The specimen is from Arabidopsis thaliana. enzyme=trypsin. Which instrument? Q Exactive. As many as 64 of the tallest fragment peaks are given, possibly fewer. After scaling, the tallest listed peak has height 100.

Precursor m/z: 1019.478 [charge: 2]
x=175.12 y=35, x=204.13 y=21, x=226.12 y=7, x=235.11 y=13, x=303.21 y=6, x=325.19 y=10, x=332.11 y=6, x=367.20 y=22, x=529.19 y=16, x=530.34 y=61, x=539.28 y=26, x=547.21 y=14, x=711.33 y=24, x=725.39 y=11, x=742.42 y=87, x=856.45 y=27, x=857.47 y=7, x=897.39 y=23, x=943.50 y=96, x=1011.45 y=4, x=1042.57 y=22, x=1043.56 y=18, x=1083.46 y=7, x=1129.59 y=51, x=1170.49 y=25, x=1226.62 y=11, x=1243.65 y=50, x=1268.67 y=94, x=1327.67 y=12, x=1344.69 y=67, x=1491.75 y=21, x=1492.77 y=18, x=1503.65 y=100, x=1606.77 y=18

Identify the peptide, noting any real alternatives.
AGSSEDFTNSVSNPDNIKR (0.99)

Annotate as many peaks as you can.
175.12: y1, 303.21: y2, 332.11: int. SED, 529.19: b6-18, 530.34: y4, 547.21: b6, 725.39: y6-17, 742.42: y6, 856.45: y7, 943.50: y8, 1042.57: y9, 1129.59: y10, 1226.62: y11-17, 1243.65: y11, 1327.67: y12-17, 1344.69: y12, 1491.75: y13, 1606.77: y14

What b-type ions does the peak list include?
b6.

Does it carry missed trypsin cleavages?
The sequence shows 1: after K18.

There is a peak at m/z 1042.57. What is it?
The peak at m/z 1042.57 is the ion y9, which here means the last 9 residues (VSNPDNIKR), charge 1+.

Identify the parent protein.
Protein STRICTOSIDINE SYNTHASE-LIKE 12 (SSL12, P94111), residues 236 to 254 (other genes whose proteins hold it: 2).